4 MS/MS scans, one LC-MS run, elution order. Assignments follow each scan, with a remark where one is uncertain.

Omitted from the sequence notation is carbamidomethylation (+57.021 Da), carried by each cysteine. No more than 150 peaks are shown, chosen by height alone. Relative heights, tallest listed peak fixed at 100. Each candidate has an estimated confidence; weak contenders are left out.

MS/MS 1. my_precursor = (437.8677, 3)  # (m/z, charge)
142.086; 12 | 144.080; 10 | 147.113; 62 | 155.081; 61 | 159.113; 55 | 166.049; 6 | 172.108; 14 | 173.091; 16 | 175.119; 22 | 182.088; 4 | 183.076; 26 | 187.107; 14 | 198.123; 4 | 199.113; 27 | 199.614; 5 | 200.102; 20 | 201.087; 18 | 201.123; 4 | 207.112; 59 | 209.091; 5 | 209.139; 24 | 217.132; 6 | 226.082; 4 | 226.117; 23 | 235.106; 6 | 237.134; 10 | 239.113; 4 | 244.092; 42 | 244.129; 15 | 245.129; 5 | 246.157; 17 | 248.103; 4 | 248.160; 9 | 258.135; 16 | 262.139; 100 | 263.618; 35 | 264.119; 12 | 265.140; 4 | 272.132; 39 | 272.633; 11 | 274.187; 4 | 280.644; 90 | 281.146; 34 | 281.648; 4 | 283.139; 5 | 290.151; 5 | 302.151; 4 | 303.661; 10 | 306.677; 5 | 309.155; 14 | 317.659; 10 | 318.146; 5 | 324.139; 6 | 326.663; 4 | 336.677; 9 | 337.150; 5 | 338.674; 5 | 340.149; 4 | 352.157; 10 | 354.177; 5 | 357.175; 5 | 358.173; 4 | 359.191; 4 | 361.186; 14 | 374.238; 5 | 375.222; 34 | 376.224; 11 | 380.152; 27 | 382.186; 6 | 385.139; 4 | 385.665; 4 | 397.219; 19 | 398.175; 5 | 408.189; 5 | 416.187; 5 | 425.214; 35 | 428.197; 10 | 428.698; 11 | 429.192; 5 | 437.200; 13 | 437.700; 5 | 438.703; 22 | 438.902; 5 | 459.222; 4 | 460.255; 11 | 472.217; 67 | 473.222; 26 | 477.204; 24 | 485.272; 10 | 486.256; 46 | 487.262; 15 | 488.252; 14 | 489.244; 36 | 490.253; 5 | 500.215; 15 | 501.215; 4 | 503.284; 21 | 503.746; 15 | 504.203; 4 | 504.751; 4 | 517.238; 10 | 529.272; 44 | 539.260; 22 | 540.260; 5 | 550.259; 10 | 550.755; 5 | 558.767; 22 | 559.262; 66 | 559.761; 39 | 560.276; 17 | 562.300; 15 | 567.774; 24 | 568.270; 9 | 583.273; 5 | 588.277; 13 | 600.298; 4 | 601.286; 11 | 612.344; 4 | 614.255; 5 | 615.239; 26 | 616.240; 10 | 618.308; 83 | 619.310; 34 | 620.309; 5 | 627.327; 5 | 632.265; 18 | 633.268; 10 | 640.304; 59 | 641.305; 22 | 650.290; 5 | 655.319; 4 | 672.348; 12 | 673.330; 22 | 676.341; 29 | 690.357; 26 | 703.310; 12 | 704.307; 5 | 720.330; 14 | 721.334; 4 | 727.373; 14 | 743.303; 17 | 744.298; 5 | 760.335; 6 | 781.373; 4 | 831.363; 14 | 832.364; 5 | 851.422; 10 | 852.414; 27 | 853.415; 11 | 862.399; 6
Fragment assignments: none
Putative IDs: not identified
Observed mass: 1310.581 Da

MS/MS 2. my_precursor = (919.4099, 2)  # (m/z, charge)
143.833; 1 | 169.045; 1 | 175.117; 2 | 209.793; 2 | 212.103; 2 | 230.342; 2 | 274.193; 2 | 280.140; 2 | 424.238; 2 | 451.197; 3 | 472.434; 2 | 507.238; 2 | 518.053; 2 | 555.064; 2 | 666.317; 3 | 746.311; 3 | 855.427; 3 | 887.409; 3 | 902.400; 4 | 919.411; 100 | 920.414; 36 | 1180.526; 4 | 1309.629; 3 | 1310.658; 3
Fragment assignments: none
Putative IDs: unknown
Observed mass: 1836.805 Da

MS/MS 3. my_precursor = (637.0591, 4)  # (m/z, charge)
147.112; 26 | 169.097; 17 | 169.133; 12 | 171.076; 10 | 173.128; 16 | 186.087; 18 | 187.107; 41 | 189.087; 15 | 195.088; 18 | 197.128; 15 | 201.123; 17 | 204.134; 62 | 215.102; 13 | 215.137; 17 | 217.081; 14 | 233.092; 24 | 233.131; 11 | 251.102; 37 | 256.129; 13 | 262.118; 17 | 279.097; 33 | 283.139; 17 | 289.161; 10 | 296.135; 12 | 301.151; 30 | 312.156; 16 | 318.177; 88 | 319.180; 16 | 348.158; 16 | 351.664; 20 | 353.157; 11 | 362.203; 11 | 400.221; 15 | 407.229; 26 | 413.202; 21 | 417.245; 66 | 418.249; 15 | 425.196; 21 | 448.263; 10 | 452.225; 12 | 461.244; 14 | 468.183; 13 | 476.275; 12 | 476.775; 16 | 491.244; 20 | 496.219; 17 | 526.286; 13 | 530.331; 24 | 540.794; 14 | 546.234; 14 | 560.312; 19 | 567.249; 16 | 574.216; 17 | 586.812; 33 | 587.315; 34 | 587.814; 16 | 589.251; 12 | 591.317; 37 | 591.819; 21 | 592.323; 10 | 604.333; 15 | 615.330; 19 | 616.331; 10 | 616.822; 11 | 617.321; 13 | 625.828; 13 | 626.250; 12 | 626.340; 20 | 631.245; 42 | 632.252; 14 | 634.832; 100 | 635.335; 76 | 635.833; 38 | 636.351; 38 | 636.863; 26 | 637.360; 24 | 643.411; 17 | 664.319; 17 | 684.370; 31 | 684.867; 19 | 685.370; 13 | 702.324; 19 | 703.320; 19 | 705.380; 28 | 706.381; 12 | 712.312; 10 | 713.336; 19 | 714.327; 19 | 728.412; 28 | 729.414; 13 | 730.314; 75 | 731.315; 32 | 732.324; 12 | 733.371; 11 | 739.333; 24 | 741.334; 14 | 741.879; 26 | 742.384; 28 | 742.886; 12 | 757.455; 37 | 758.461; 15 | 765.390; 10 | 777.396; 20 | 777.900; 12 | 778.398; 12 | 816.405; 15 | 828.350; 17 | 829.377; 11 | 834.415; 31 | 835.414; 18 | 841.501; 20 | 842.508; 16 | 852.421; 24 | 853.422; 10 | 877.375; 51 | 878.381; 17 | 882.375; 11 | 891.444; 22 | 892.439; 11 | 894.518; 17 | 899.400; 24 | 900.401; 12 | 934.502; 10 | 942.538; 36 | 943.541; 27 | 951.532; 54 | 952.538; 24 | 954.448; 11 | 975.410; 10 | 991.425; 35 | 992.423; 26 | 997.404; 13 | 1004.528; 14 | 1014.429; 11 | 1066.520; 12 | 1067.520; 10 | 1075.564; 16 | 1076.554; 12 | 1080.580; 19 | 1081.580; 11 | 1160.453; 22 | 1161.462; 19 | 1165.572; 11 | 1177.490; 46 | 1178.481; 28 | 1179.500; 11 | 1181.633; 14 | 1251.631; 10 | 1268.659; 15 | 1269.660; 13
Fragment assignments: none
Putative IDs: unassigned
Observed mass: 2544.207 Da

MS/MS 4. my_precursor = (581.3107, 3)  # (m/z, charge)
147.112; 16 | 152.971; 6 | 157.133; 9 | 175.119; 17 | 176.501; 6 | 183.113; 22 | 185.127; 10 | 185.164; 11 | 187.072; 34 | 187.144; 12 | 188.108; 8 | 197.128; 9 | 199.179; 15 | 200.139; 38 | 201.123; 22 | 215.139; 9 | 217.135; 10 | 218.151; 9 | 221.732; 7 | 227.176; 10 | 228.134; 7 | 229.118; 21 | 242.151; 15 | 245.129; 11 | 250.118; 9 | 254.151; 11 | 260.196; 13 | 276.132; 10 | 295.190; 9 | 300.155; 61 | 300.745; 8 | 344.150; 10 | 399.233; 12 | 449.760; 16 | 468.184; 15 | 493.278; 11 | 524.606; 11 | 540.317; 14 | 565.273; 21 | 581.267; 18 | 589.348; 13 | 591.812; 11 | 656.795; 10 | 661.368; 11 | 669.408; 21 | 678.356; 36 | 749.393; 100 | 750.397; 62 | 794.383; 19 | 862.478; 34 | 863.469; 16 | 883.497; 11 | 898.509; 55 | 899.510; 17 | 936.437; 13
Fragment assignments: none
Putative IDs: unknown
Observed mass: 1740.910 Da

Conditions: Sample details: organism: Bdellovibrio bacteriovorus; material: cells; extract: whole cell extract; method: Q Exactive, HCD, 120 min gradient. The digest was prepared with trypsin. Fragmentation was carried out by HCD.